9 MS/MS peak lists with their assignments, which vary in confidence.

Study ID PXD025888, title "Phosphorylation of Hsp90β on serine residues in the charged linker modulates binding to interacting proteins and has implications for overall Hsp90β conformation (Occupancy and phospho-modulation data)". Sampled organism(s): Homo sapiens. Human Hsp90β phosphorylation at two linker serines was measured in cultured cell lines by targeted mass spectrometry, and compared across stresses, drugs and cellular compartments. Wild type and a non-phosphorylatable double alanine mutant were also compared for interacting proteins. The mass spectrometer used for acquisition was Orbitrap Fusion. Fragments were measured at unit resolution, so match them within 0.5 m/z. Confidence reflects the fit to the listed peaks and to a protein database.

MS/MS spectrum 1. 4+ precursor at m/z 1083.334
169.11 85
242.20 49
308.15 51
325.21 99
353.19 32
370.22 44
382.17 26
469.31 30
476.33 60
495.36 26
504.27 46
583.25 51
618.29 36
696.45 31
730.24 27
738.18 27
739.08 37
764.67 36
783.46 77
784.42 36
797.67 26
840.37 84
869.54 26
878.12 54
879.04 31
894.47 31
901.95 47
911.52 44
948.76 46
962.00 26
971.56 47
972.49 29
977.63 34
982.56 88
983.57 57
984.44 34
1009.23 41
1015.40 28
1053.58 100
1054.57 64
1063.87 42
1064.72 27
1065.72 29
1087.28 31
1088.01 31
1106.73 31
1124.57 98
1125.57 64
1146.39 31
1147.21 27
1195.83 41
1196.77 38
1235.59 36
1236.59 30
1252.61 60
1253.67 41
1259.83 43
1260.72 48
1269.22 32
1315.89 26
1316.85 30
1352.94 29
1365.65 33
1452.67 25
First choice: no peptide assigned

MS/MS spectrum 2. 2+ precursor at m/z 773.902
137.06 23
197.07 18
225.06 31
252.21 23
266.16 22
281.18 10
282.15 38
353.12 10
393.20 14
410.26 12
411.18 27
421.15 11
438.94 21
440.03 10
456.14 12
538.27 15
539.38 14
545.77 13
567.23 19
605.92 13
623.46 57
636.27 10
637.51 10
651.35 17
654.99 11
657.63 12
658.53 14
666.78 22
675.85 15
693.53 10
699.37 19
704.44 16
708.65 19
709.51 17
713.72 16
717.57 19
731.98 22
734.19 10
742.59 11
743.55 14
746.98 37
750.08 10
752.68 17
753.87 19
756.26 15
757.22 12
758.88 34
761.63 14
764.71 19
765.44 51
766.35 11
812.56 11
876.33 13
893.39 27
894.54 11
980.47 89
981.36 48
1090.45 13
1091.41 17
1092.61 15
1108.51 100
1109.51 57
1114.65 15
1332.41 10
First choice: LTSHQSQNLQQPR[+10.0083]
Probability correct: 99%
Matched intensity: 46%
Ions assigned: {"1108.51": "y9", "980.47": "y8", "1109.51": "y9 13C", "623.46": "y10 2+", "981.36": "y8 13C", "282.15": "y2", "893.39": "y7", "411.18": "a4", "666.78": "y11 2+", "717.57": "y12 2+", "764.71": "parent-H2O 2+", "567.23": "b5", "197.07": "b2-H2O", "651.35": "y5", "538.27": "y4", "393.20": "y3-NH3", "410.26": "y3", "894.54": "y7 13C", "421.15": "b4-H2O", "636.27": "b6-H2O"}

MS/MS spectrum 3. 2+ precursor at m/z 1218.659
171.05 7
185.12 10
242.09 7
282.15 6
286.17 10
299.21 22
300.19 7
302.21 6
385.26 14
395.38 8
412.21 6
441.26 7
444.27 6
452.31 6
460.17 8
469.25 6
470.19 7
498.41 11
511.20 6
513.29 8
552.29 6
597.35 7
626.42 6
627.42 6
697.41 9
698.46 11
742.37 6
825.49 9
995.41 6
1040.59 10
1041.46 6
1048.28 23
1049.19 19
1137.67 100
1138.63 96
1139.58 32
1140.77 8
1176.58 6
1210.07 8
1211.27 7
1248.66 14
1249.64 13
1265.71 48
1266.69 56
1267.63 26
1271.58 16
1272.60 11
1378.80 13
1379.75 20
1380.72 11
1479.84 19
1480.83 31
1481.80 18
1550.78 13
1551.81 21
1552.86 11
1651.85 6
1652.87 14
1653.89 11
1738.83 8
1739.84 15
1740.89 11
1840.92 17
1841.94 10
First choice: GLQLGQTSTATIQPSQQAQIVTR[+10.0083]
Probability correct: 99%
Matched intensity: 46%
Ions assigned: {"1137.67": "y10", "1265.71": "y11", "299.21": "b3", "1379.75": "b14-NH3", "1479.84": "y13", "1739.84": "b17", "385.26": "y3", "1248.66": "y11-NH3", "1378.80": "y12", "1249.64": "y11-NH3 13C", "1550.78": "y14", "498.41": "y4", "1740.89": "b17 13C", "1380.72": "b14-NH3 13C", "698.46": "b7", "185.12": "y1", "286.17": "y2", "1040.59": "y9", "697.41": "y6", "825.49": "y7", "395.38": "b4-NH3", "1738.83": "y16", "441.26": "a5", "171.05": "b2", "597.35": "b6", "469.25": "b5", "626.42": "y5", "282.15": "b3-NH3", "1651.85": "y15", "412.21": "b4", "452.31": "b5-NH3"}

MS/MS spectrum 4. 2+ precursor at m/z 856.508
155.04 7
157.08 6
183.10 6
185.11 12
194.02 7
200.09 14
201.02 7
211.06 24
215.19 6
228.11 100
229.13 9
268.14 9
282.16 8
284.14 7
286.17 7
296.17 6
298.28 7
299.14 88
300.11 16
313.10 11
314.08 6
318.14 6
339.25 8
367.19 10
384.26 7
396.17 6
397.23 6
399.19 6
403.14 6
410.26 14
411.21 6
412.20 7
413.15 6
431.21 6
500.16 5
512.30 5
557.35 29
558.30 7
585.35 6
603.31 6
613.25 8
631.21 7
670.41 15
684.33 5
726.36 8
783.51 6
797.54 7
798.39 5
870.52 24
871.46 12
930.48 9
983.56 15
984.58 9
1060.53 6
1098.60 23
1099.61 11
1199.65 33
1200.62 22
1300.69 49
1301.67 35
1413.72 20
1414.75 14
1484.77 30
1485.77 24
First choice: VQALTTDISLIFAALK[+8.0142]
Probability correct: 99%
Matched intensity: 73%
Ions assigned: {"228.11": "b2", "299.14": "b3", "1300.69": "y12", "1301.67": "y12 13C", "1199.65": "y11", "1484.77": "y14", "557.35": "y5", "211.06": "b2-NH3", "1485.77": "y14 13C", "870.52": "y8", "1098.60": "y10", "1200.62": "y11 13C", "1413.72": "y13", "983.56": "y9", "670.41": "y6", "410.26": "y4", "200.09": "a2", "1414.75": "y13 13C", "871.46": "y8 13C", "1099.61": "y10 13C", "984.58": "y9 13C", "268.14": "y2", "339.25": "y3", "282.16": "b3-NH3", "412.20": "b4", "558.30": "y5 13C", "384.26": "a4", "155.04": "y1", "783.51": "y7"}

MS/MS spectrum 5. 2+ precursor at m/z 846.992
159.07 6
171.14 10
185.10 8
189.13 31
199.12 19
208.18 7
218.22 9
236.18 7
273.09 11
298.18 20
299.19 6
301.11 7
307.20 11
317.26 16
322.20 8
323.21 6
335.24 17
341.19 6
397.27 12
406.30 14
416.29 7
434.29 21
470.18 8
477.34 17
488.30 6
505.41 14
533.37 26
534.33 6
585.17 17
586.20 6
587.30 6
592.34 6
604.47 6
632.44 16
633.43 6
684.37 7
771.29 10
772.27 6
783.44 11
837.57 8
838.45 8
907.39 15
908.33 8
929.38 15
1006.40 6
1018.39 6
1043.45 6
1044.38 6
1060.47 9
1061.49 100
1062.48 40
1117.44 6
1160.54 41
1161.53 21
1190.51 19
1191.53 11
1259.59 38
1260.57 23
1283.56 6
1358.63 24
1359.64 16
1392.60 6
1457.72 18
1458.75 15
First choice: K[+8.0142]VVVVVPNEEDWK[+8.0142]K[+8.0142]
Probability correct: 98%
Matched intensity: 61%
Ions assigned: {"1061.49": "y8", "1160.54": "y9", "1062.48": "y8 13C", "1259.59": "y10", "533.37": "b5", "1358.63": "y11", "1260.57": "y10 13C", "1161.53": "y9 13C", "434.29": "b4", "1457.72": "y12", "477.34": "y3", "335.24": "b3", "317.26": "b3-H2O", "632.44": "b6", "1359.64": "y11 13C", "1458.75": "y12 13C", "406.30": "a4", "505.41": "a5", "307.20": "a3", "218.22": "b2-H2O", "236.18": "b2", "208.18": "a2", "416.29": "b4-H2O", "592.34": "y4", "1043.45": "y8-H2O", "159.07": "W immonium", "604.47": "a6", "633.43": "b6 13C", "534.33": "b5 13C"}

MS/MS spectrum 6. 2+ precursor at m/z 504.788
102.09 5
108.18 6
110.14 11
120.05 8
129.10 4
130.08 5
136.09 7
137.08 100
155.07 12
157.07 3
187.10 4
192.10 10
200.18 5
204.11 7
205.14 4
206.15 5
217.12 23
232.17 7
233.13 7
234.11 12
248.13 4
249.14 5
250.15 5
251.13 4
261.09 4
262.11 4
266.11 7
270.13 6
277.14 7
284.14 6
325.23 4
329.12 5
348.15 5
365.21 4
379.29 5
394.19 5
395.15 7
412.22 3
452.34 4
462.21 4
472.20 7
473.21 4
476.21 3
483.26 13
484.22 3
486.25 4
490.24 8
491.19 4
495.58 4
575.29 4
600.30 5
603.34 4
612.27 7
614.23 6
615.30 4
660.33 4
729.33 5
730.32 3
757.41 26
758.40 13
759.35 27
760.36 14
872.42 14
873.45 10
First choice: K[+8.0142]LFEAQEK[+8.0142]
Probability correct: 99%
Matched intensity: 44%
Ions assigned: {"137.08": "y1-H2O", "759.35": "y6", "760.36": "y6 13C", "872.42": "y7", "483.26": "y4", "155.07": "y1", "120.05": "F immonium", "612.27": "y5", "395.15": "y3-NH3", "232.17": "b2-H2O", "266.11": "y2-H2O", "284.14": "y2", "394.19": "y3-H2O", "379.29": "b3-H2O", "412.22": "y3", "484.22": "y4 13C"}

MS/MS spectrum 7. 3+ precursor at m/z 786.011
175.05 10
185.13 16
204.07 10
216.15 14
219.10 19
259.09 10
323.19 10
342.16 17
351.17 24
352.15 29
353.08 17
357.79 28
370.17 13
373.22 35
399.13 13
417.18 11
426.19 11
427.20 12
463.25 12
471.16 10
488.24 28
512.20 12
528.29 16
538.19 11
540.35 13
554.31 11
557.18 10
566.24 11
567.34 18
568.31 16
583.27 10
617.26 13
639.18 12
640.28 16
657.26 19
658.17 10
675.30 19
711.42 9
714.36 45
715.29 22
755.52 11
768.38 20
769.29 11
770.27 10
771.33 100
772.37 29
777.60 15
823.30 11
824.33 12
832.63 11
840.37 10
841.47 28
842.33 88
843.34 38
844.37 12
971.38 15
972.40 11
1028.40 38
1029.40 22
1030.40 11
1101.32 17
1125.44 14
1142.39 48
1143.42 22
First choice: SGGGTGEEPGSQGLNGEAGPEDSTR[+10.0083]
Probability correct: 99%
Matched intensity: 56%
Ions assigned: {"771.33": "y7", "842.33": "y8", "1142.39": "y11", "714.36": "y6", "1028.40": "y10", "843.34": "y8 13C", "373.22": "y3", "488.24": "y4", "357.79": "y6 2+", "841.47": "y17 2+", "715.29": "y6 13C", "1143.42": "y11 13C", "1029.40": "y10 13C", "675.30": "b8", "657.26": "b8-H2O or y13 2+", "342.16": "b5-H2O", "185.13": "y1", "971.38": "y9", "1125.44": "y11-NH3", "399.13": "b6-H2O", "617.26": "y5", "972.40": "y9 13C", "417.18": "b6", "259.09": "b4"}

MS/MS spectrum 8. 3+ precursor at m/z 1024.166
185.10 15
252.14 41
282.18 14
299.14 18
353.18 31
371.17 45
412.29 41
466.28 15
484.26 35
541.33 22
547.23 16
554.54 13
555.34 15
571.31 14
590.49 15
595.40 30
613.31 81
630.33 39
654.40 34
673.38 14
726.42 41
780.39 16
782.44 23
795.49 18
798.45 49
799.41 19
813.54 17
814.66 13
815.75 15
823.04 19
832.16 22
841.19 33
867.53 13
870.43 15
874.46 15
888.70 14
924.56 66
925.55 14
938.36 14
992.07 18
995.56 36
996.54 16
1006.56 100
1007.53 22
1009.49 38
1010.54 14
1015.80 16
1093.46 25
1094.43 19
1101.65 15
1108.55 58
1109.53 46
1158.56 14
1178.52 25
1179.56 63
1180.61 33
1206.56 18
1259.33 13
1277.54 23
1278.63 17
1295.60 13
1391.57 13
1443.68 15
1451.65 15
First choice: K[+8.0142]VDEGAGDSAAVASGGAQTLALAGS[+79.9663]PAPSGHPK[+8.0142]
Probability correct: 99%
Matched intensity: 55%
Ions assigned: {"613.31": "y6-NH3", "924.56": "y10-H3PO4 or b21-NH3 2+", "1179.56": "b13", "1108.55": "b12", "798.45": "y8", "1109.53": "b12 13C", "371.17": "y3-H2O", "726.42": "b17 2+", "252.14": "y2", "630.33": "y6", "1009.49": "b11", "995.56": "y11-H3PO4", "841.19": "b19 2+", "1180.61": "b13 13C", "1093.46": "y11", "1277.54": "y13", "799.41": "y8 13C", "1094.43": "y11 13C", "1206.56": "y12", "1278.63": "y13 13C", "996.54": "y11-H3PO4 13C", "780.39": "b8", "547.23": "y11 2+", "1451.65": "b17", "590.49": "b13 2+ or y13-H3PO4 2+", "874.46": "y18 2+", "938.36": "b10", "1010.54": "b11 13C", "1295.60": "a15"}

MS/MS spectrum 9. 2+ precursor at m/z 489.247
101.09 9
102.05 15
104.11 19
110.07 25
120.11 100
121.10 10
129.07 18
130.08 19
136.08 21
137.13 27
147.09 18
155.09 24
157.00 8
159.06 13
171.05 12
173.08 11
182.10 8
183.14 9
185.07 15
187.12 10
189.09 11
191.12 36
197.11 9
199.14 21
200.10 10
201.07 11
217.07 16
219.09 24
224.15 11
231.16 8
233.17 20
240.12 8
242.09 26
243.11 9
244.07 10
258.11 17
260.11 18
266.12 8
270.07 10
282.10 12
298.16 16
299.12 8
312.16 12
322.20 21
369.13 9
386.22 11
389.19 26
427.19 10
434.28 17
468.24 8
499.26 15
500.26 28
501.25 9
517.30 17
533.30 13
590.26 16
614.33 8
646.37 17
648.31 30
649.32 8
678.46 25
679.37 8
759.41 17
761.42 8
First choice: ESLMQFSK[+8.0142]
Probability correct: 99%
Matched intensity: 41%
Ions assigned: {"120.11": "F immonium", "648.31": "y5", "500.26": "y4-NH3", "137.13": "y1-H2O", "389.19": "y3", "242.09": "y2", "155.09": "y1", "199.14": "b2-H2O", "104.11": "M immonium", "517.30": "y4", "217.07": "b2", "102.05": "a1", "499.26": "y4-H2O", "312.16": "b3-H2O", "189.09": "a2", "224.15": "y2-H2O", "501.25": "y4-NH3 13C", "649.32": "y5 13C", "761.42": "y6", "231.16": "b4 2+"}